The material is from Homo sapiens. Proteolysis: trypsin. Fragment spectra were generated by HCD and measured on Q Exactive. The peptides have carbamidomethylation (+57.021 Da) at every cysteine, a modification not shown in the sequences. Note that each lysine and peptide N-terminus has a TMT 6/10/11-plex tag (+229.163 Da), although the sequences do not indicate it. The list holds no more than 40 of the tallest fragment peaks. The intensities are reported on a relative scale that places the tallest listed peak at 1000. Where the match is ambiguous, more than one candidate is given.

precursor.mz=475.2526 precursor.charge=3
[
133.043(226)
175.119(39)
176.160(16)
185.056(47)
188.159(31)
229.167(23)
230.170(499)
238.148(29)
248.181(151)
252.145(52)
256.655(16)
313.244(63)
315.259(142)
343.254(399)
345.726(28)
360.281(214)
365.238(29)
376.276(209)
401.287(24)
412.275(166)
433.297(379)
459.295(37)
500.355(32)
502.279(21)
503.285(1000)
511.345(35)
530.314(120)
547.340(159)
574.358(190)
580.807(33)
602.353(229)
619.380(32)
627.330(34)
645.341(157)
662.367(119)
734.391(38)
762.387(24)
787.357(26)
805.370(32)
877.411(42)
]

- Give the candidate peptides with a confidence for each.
  ICVCDNGK (confidence 99%)

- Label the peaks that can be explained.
  376.276	y1
433.297	y2
547.340	y3
662.367	y4
343.254	b1
503.285	b2
602.353	b3
762.387	b4
877.411	b5
530.314	y3-NH3
645.341	y4-NH3
805.370	y5-NH3
315.259	a1
574.358	a3
734.391	a4
133.043	immonium C(cam)
230.170	cleaved tag

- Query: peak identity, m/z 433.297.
  The identity of the m/z 433.297 peak is y2: the last 2 residues (GK), charge 1+.

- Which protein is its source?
  Collagen alpha-1(I) chain (COL1A1, P02452), residues 60 to 67.

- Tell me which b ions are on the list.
  b1, b2, b3, b4 and b5.

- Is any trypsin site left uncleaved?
  It has none.